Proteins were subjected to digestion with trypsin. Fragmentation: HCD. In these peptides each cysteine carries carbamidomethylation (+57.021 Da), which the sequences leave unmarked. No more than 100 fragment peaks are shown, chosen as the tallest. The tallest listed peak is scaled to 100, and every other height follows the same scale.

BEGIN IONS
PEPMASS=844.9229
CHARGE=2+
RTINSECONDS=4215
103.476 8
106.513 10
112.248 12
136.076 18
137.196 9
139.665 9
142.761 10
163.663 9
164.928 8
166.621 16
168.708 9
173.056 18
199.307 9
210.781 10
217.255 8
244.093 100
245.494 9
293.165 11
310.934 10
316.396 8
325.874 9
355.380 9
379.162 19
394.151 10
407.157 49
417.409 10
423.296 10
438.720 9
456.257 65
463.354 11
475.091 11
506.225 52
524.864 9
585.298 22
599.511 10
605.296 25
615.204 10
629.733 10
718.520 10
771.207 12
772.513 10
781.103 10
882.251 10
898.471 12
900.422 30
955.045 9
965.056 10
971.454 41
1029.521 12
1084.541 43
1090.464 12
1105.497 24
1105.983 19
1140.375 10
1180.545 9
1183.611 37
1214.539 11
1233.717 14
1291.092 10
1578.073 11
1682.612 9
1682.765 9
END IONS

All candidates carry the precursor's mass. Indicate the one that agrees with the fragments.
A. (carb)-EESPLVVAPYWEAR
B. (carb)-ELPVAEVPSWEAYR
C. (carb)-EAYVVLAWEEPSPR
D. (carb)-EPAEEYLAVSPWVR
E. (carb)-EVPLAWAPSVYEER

Option C. Matching the b and y ions to the spectrum gives 1 for A, 1 for B, 11 for C, 1 for D and 1 for E.

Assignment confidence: 0.99
Identified fragments: Imm-Y (136.08) | b1 (173.06) | b2 (244.09) | a3 (379.16) | b3 (407.16) | y4 (456.26) | b4 (506.23) | y5 (585.30) | b5 (605.30) | y7 (900.42) | y8 (971.45) | y9 (1084.54) | y10 (1183.61)